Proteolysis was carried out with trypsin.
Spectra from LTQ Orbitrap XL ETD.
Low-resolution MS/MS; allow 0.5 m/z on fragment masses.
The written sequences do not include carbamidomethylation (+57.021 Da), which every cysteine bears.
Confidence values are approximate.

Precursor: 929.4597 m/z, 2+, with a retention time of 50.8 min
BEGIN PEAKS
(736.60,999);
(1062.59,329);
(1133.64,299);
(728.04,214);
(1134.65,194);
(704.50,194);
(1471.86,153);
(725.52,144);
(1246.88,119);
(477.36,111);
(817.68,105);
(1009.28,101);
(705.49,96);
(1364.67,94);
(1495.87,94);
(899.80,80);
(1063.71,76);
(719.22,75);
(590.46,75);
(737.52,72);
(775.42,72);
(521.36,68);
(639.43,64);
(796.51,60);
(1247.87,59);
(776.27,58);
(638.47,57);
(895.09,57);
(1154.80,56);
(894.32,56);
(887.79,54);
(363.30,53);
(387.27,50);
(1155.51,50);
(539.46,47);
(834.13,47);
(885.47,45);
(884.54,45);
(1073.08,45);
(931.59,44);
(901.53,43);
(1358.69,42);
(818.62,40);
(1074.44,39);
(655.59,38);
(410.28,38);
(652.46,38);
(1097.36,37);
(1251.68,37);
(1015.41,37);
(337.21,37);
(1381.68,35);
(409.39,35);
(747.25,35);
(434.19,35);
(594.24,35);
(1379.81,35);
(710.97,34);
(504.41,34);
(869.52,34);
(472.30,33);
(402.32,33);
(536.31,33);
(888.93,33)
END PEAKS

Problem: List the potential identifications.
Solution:
- GEAEPQLAMNLNINSTR (99%)

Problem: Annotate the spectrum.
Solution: 363.30: y3+; 477.36: y4+; 590.46: y5+; 704.50: y6+; 817.68: y7+; 931.59: y8+; 1062.59: y9+; 1133.64: y10+; 1246.88: y11+; 1471.86: y13+; 736.60: y13++; 387.27: b4+; 725.52: b7+; 796.51: b8+; 1154.80: b11+; 1381.68: b13+; 1495.87: b14+; 1251.68: b12-NH3+; 1364.67: b13-NH3+; 705.49: y6+ M+1; 818.62: y7+ M+1; 1063.71: y9+ M+1; 1134.65: y10+ M+1; 1247.87: y11+ M+1

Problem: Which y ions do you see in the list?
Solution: y3, y4, y5, y6, y7, y8, y9, y10, y11 and y13.